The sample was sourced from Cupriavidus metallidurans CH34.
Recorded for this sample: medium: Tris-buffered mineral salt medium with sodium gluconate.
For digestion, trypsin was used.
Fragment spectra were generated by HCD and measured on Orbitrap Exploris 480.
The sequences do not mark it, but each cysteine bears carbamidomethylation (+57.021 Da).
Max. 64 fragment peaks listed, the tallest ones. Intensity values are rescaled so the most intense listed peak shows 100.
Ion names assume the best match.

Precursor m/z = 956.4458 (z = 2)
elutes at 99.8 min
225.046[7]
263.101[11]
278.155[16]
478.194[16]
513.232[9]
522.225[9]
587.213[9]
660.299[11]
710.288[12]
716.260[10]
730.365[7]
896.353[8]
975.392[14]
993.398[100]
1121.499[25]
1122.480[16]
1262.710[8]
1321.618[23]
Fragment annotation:
ion	m/z
b2	263.101
y2	278.155
b5	478.194
y4	522.225
int(PGEGMD)	587.213
b7-18	660.299
y6	710.288
y8	896.353
y9-18	975.392
y9	993.398
y10	1121.499
y12	1321.618
Candidates, best first:
#1 FDTGGISLKPGEGMDEMK	0.99
Modified residues: none | Chemical formula: C81H130N20O29S2 | Theoretical neutral mass: 1910.8754 Da | Mass error: +0.9 ppm | Matched intensity: 82% | Protein match: Probable cytosol aminopeptidase (pepA, Q1LJJ6) | Residues: 286-303 | Species: Cupriavidus metallidurans | Neutral mass: 1910.877 Da | Cleavage: one end was not made by the enzyme